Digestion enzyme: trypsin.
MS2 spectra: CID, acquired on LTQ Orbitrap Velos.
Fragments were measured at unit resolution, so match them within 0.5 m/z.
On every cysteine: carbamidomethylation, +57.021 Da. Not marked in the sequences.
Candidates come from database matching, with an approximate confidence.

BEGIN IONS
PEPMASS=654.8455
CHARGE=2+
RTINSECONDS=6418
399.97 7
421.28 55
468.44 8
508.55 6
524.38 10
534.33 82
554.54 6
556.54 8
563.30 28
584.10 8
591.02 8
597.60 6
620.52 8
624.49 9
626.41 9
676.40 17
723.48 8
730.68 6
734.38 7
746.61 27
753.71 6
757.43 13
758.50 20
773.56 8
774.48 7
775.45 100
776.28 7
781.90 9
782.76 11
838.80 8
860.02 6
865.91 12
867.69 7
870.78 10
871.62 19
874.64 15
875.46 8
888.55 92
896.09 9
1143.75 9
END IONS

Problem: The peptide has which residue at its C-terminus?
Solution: F (phenylalanine).

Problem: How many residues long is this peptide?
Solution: 12 amino acid residues.

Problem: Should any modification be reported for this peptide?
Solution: None.

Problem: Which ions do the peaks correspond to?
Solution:
- y4, 421.28
- y5, 534.33
- y7, 746.61
- b5, 563.30
- b6, 676.40
- b7, 775.45
- b8, 888.55
- b11, 1143.75
- b7-H2O, 757.43
- b7-NH3, 758.50
- b7 13C, 776.28

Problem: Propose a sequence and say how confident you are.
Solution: NFATEIVLPSAF
Confidence in the match: secure, 99%

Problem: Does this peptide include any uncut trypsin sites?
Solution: Zero.

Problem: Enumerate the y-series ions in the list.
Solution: y4, y5 and y7.

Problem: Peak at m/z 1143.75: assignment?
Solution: That peak, m/z 1143.75, is b11: the first 11 residues (NFATEIVLPSA), charge 1+.

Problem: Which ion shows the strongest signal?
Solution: m/z 775.45 is identified as b7, representing the first 7 residues (NFATEIV), charge 1+.